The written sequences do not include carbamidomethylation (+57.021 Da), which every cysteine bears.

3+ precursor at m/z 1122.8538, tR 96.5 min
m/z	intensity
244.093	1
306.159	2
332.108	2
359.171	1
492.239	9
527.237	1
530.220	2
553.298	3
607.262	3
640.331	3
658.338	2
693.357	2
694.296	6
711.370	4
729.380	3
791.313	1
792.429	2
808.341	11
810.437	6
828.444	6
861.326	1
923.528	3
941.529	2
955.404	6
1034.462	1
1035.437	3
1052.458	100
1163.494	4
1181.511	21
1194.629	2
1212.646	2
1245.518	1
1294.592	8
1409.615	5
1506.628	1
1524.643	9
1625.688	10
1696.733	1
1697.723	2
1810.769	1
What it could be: {"GLLGTESAVIDGVTNENATDDIEPFNSDWMR": "confident"}
Backbone bonds with an ion: 19 of 30
Source protein: D-lactate dehydrogenase (cytochrome) (SMACR_02202, A0A8S8ZRL6)
Species: Sordaria macrospora
Neutral mass: 3365.540 Da
Assignments:
| m/z | ion |
|---|---|
| 306.159 | y2 |
| 492.239 | y3 |
| 607.262 | y4 |
| 694.296 | y5 |
| 808.341 | y6 |
| 955.404 | y7 |
| 1052.458 | y8 |
| 1181.511 | y9 |
| 1294.592 | y10 |
| 1409.615 | y11 |
| 1524.643 | y12 |
| 1625.688 | y13 |
| 1696.733 | y14 |
| 1810.769 | y15 |
| 658.338 | b7 |
| 729.380 | b8 |
| 828.444 | b9 |
| 941.529 | b10 |
| 1212.646 | b13 |
| 791.313 | y6-NH3 |
| 1034.462 | y8-H2O |
| 1035.437 | y8-NH3 |
| 1163.494 | y9-H2O |
| 1506.628 | y12-H2O |
| 553.298 | b6-H2O |
| 640.331 | b7-H2O |
| 711.370 | b8-H2O |
| 810.437 | b9-H2O |
| 923.528 | b10-H2O |
| 1194.629 | b13-H2O |
| 244.093 | int. NE |
| 332.108 | int. TDD |
| 359.171 | int. PFN |
| 1697.723 | y14 isotope |

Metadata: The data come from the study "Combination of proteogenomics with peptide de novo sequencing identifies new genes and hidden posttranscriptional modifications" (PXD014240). This one is from Sordaria macrospora. Sample conditions: strain: R19027 (wild type); genotype: wild type; genome: PRJNA391581; material: mycelium; time: 7 days; medium: BMM liquid medium; method: trypsin digestion, pH 8. The enzyme used for digestion was trypsin.